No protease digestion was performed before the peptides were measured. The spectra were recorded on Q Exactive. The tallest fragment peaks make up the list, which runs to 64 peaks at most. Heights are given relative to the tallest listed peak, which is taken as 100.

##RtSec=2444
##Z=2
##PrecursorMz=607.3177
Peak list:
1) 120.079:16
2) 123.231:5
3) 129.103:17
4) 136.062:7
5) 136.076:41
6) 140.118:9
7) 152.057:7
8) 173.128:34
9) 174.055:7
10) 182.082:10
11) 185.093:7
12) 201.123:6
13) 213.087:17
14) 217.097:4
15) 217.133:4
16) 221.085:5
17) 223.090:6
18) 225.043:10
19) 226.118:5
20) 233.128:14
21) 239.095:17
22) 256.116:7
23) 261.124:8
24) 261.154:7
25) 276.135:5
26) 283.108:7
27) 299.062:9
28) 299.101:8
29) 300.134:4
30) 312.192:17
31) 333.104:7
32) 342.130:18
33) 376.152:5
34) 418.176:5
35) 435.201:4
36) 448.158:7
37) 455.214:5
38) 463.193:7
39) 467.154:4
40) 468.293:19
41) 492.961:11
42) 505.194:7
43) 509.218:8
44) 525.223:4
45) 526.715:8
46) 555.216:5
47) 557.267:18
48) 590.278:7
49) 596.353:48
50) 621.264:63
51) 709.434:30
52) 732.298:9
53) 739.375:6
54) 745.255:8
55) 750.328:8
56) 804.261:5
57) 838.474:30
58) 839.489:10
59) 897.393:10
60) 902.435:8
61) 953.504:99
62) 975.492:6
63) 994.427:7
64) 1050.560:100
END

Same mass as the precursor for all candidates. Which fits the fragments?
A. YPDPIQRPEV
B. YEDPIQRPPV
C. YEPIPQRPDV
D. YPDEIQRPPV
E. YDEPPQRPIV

The answer is D. Matched ions (b and y): 5 for A, 7 for B, 1 for C, 11 for D and 3 for E.

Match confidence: very high, 99%
Fragment annotation: 1050.56: y9, 953.50: y8, 596.35: y5, 136.08: imm(Y), 709.43: y6, 838.47: y7, 468.29: y4, 342.13: internal PDE, 312.19: y3, 213.09: internal PD, 233.13: a2, 902.44: b7, 261.12: b2, 505.19: b4, 185.09: internal PD-CO, 739.38: internal PDEIQR, 376.15: b3, 455.21: internal PDEI